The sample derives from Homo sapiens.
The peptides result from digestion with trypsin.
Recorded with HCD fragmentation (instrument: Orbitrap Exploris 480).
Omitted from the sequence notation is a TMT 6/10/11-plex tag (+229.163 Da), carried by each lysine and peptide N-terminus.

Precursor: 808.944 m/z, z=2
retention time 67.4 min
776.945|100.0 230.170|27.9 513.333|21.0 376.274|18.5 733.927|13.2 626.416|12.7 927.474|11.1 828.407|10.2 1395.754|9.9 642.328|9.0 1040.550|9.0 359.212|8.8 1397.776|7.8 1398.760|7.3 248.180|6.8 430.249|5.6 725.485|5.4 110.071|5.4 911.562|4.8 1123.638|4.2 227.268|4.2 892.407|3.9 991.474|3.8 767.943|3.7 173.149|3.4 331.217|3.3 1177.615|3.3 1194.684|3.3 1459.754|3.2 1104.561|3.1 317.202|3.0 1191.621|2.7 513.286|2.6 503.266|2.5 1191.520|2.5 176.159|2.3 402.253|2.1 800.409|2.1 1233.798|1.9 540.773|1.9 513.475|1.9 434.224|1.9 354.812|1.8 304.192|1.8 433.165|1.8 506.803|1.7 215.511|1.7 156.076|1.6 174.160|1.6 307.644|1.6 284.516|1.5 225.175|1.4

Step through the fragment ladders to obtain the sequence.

Since the precursor at m/z 808.944 has charge 2+, its neutral mass is 1615.873 Da.

Start at 19.018 (water plus a proton) and follow the y series from the C-terminus:
y1 376.274: +357.256 = K(+229.16)
y2 513.333: +137.059 = H
y3 626.416: +113.083 = L/I
y4 725.485: +99.069 = V
y5 911.562: +186.077 = W
Step from the final y ion to the whole peptide (MH+): 705.32 = unidentified residues

b ladder from the N-terminus, baseline proton = 1.007:
b1 359.212: +358.205 = E with the terminal +229.16
b2 430.249: +71.037 = A
b? 892.407: +462.158 = unidentified residues
b? 991.474: +99.067 = V
b? 1104.561: +113.087 = L/I
(MH+ - H2O) less the final b ion: 494.31 = tentatively H + K(+229.16), order unknown

From b 430.249, y 911.562 and the neutral mass: 276.08 = tentatively E + M(+15.99), order unknown

From these steps alone: EA[276.08 Da]WVLHK. L = Leu or Ile.

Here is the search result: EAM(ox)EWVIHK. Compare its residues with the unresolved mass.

276.08 Da is M(ox)E, whose residues add up to 276.078.
Whole peptide: calculated 1615.880 Da, measured 1615.873.

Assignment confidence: 99%
Peak labels: 776.945: precursor-CH4SO 2+; 230.170: whole tag; 513.333: y2; 376.274: y1; 626.416: y3; 927.474: b6-CH4SO; 828.407: b5-CH4SO; 642.328: b4-CH4SO; 359.212: b1; 430.249: b2; 725.485: y4; 110.071: imm. H; 911.562: y5; 1123.638: y7-CH4SO; 892.407: b5; 991.474: b6; 331.217: a1; 1177.615: b8-CH4SO; 1194.684: y8-CH4SO; 1104.561: b7; 513.286: b3-CH4SO; 402.253: a2